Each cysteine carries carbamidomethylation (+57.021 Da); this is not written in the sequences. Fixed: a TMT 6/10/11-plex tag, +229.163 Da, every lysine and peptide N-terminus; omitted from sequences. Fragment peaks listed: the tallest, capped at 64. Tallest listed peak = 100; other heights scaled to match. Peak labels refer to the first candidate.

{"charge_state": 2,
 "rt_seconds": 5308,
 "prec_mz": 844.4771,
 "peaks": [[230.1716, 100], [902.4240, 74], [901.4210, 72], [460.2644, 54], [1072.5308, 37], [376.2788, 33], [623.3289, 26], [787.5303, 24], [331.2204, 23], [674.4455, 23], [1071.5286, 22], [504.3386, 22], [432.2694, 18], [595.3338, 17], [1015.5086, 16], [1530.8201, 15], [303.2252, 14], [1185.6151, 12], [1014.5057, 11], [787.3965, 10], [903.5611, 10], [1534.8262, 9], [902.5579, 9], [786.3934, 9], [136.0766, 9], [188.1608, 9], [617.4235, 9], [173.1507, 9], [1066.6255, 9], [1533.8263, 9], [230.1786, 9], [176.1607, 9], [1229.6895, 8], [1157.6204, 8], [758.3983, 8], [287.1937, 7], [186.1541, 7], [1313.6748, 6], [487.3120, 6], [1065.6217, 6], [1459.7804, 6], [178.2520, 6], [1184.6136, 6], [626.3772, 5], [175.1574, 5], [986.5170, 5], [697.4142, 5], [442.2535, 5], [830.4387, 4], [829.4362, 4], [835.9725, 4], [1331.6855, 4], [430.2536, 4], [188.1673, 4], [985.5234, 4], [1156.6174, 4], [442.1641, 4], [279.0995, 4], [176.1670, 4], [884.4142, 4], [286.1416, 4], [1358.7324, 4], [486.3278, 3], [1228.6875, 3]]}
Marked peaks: 376.2788 [y1 +K] | 504.3386 [y2 +Q] | 617.4235 [y3 +L] | 674.4455 [y4 +G] | 787.5303 [y5 +L] | 902.5579 [y6 +D] | 1065.6217 [y7 +Y] | 1228.6875 [y8 +Y] | 331.2204 [b1 +T] | 460.2644 [b2 +E] | 623.3289 [b3 +Y] | 786.3934 [b4 +Y] | 901.4210 [b5 +D] | 1014.5057 [b6 +L] | 1071.5286 [b7 +G] | 1184.6136 [b8 +L] | 486.3278 [y2-H2O] | 487.3120 [y2-NH3] | 442.2535 [b2-H2O] | 303.2252 [a1] | 432.2694 [a2] | 595.3338 [a3] | 758.3983 [a4] | 986.5170 [a6] | 1156.6174 [a8] | 279.0995 [YD internal] | 286.1416 [DLG internal] | 442.1641 [YYD internal] | 136.0766 [imm Y] | 230.1716 [tag ion] | 902.4240 [b5 M+1] | 903.5611 [y6 M+1]
Ranking:
1. TEYYDLGLQK - firm
Mods: only the fixed ones
Calculated monoisotopic mass: 1686.9234 Da
Intensity explained: 71%
Protein match: Isocitrate dehydrogenase [NADP] (Dhaf_1523, B8FP50)
Taxon: Desulfitobacterium hafniense
Observed mass: 1686.940 Da

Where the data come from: The sample material stems from Desulfitobacterium hafniense DCB-2. Experimental condition: strain: DCB-2; material: cells; extract: OFF-Gel peptide fraction; fraction: 01. Protease for the digest: trypsin. Instrument: Orbitrap Fusion Lumos, HCD.